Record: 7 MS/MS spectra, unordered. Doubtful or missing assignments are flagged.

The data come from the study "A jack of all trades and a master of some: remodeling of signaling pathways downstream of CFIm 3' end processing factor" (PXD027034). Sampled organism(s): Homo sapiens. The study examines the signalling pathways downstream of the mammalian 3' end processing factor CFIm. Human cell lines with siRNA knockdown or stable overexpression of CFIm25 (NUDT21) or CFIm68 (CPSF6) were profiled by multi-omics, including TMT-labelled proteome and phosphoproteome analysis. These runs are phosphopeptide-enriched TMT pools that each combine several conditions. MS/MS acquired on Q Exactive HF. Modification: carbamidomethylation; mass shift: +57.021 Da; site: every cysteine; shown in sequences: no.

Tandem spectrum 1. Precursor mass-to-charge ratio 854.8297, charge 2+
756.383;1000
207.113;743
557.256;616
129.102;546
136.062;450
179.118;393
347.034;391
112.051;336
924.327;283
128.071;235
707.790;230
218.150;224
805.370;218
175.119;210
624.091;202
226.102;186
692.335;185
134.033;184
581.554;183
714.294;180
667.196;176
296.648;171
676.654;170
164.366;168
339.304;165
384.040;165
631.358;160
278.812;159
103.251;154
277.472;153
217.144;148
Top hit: unassigned
Neutral mass: 1707.645 Da

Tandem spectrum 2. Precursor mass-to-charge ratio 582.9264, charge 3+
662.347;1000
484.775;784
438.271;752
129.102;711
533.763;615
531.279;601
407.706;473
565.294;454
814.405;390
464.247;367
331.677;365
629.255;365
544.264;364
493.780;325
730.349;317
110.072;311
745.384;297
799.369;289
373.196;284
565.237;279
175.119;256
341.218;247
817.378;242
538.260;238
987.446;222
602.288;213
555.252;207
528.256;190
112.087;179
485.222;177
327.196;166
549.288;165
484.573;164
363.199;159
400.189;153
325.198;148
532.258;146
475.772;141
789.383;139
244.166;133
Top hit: KRDSDAGSST[+79.9663]PTTSTR - likely, 80%; or KRDSDAGS[+79.9663]STPTTSTR - long shot, 10%; or KRDSDAGSS[+79.9663]TPTTSTR - long shot, 5%
The doubt is over which residue is modified.
Neutral mass: 1745.757 Da
Ions assigned for the leading candidate:
175.119,y1
363.199,y3
464.247,y4
565.294,y5
662.347,y6
331.677,y6^2
602.288,b5
730.349,b7
817.378,b8
745.384,y7-98
373.196,y7-98^2
799.369,b8-18
400.189,b8-18^2
987.446,b10-98
789.383,a8
112.087,immonium R-17

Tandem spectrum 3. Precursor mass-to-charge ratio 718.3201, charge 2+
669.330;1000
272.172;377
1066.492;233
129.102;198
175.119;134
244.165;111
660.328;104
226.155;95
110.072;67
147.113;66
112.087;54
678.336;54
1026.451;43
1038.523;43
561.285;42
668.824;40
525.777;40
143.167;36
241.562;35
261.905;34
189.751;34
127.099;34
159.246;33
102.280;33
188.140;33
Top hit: unassigned
Neutral mass: 1434.626 Da

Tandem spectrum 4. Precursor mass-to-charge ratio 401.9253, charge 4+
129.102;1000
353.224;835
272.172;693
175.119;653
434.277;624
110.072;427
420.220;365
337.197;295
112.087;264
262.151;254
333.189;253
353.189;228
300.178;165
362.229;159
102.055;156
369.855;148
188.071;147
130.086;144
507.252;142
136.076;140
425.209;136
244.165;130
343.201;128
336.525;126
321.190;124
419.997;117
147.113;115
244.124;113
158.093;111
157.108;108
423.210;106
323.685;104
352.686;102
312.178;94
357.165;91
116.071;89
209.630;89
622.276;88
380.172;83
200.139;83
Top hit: RGSSYS[+79.9663]KHDSSASR - long shot, 30%; or RGSS[+79.9663]YSKHDSSASR - long shot, 25%; or RGS[+79.9663]SYSKHDSSASR - long shot, 25%; or RGSSY[+79.9663]SKHDSSASR - long shot, 20%
The doubt is over which residue is modified.
Neutral mass: 1603.672 Da
Ions assigned for the leading candidate:
175.119,y1
262.151,y2
333.189,y3
420.220,y4
507.252,y5
622.276,y6
380.172,y7^2
157.108,y1-18
158.093,y1-17
110.072,immonium H
112.087,immonium R-17
136.076,immonium Y

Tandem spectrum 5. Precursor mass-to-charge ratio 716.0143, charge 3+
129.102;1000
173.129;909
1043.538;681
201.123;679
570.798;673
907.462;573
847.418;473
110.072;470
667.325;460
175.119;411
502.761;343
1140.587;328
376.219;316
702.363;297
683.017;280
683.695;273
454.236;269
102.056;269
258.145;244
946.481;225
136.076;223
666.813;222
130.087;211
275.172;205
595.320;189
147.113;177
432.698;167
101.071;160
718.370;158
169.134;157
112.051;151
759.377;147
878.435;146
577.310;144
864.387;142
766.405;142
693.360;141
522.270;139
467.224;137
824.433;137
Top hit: no reliable match
Neutral mass: 2145.021 Da

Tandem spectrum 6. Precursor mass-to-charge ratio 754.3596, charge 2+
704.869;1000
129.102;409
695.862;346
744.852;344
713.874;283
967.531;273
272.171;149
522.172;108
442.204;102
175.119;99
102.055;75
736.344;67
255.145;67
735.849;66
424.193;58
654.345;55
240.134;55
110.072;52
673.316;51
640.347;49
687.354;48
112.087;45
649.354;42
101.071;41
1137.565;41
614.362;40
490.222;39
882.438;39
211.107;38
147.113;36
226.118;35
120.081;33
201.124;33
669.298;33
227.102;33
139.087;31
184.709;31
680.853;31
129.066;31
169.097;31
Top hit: no reliable match
Neutral mass: 1506.705 Da

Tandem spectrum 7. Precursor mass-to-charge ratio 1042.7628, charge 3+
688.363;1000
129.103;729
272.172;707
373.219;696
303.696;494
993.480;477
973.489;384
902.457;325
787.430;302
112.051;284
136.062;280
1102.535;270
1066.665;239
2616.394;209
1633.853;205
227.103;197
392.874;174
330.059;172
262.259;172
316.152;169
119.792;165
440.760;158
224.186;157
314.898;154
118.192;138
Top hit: unassigned
Neutral mass: 3125.267 Da